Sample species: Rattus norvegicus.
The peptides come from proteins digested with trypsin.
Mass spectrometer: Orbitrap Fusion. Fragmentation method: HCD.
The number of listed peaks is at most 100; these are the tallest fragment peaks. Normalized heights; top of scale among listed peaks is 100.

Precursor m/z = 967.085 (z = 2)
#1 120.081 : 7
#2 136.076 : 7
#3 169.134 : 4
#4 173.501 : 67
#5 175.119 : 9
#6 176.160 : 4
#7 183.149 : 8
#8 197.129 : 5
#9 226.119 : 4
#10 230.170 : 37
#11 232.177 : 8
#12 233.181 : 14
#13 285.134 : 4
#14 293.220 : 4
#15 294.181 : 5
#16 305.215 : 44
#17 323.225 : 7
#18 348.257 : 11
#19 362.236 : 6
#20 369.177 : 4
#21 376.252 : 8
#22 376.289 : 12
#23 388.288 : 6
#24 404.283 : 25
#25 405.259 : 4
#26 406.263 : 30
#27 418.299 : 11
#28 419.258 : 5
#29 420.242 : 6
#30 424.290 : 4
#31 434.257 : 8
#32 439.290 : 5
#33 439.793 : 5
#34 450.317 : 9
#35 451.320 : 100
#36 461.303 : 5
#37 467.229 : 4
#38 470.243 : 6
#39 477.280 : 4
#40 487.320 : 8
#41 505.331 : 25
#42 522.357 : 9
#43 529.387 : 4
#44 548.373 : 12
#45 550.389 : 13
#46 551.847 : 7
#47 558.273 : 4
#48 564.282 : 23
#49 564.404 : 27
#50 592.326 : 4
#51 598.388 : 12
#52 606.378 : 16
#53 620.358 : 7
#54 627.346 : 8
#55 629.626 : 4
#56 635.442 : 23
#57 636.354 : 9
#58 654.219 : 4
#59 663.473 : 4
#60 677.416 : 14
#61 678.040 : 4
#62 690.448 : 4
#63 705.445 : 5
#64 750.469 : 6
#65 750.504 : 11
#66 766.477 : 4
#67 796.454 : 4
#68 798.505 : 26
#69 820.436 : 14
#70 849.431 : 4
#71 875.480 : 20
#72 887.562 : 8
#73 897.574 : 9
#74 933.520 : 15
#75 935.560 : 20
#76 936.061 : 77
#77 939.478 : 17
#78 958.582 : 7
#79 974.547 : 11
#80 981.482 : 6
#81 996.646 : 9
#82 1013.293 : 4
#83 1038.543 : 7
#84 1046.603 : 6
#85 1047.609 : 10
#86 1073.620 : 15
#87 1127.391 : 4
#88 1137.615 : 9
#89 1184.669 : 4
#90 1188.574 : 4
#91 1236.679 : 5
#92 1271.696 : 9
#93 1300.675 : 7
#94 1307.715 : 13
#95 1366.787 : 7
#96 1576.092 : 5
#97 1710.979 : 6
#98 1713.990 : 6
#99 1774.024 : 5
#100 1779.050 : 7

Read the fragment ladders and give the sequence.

Precursor: m/z 967.085; charge: 2+; neutral mass: 1932.155 Da.

Reading the y ions from the C-terminus, with water plus a proton (19.018) as the start:
y1 451.320: +432.302 = K(+304.21)
y2 550.389: +99.069 = V
y3 663.473: +113.084 = L/I
y4 750.504: +87.031 = S
y5 887.562: +137.058 = H
Going from the last y ion to the whole peptide (MH+): 1045.60 = a stretch of undetermined residues

b series, N-terminal end first, starting from the mass of a proton (1.007):
b1 434.257: +433.250 = E with the terminal +304.21
b3 592.326: +158.069 = a gap consistent with A + S, or G + T
b5 820.436: +228.110 = a gap consistent with D + L/I, or E + V, or M + P
b6 933.520: +113.084 = L/I
b7 1046.603: +113.083 = L/I

That gives [TMTpro]-E[158.069][228.110]LLHSLVK[TMTpro]; these steps do not settle the rest. L is written for L/I.

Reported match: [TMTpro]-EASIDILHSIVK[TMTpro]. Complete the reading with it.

158.069 Da is AS, whose residues add up to 158.069.
228.110 Da is ID, whose residues add up to 228.111.
Whole peptide: calculated 1932.154 Da, measured 1932.155.

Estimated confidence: very strong, 99%
Fragment matches:
| m/z | ion |
|---|---|
| 305.215 | intact tag |
| 406.263 | a1 |
| 434.257 | b1 |
| 451.320 | y1 |
| 550.389 | y2 |
| 592.326 | b3 |
| 663.473 | y3 |
| 750.504 | y4 |
| 820.436 | b5 |
| 887.562 | y5 |
| 933.520 | b6 |
| 1046.603 | b7 |
Likely also present: [TMTpro]-TVTAM[Oxidation]DVVYALK[TMTpro] (2+), giving b2 505.331, y2 564.404, b3 606.378, y3 635.442, b4 677.416, y4 798.505, y5 897.574, b6 939.478, y6 996.646, b7 1038.543, b8 1137.615, b9 1300.675